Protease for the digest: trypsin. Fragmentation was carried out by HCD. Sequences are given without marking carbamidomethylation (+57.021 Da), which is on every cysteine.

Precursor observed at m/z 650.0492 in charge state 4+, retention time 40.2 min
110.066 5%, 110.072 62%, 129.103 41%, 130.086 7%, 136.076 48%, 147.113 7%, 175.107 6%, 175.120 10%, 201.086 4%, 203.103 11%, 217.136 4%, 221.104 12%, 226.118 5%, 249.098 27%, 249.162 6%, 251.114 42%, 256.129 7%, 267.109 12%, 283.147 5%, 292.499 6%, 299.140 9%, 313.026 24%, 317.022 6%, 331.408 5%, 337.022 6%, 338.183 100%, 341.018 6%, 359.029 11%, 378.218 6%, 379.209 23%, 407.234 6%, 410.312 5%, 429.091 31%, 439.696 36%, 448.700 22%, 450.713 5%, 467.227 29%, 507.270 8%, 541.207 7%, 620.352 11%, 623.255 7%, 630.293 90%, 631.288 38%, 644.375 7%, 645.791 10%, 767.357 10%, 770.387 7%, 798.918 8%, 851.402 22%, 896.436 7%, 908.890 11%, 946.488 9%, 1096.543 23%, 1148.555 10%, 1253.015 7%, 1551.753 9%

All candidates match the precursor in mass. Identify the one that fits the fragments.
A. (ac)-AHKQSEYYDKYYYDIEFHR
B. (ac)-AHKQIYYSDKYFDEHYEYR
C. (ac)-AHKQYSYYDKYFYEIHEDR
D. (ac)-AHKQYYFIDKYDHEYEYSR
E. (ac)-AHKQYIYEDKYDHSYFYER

Option B: (ac)-AHKQIYYSDKYFDEHYEYR.

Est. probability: 0.99
Interpreted peaks:
y2	338.183
y4	630.293
H immonium	110.072
Y immonium	136.076
b2	251.114
y6-H2O^2+	439.696
y3	467.227
int. EH-H2O	249.098
b3	379.209
y6^2+	448.700
b13^2+	851.402
int. EH	267.109
b5	620.352
y1	175.120
precursor-NH3^4+	645.791
y5	767.357
b9	1148.555
b7	946.488
b4	507.270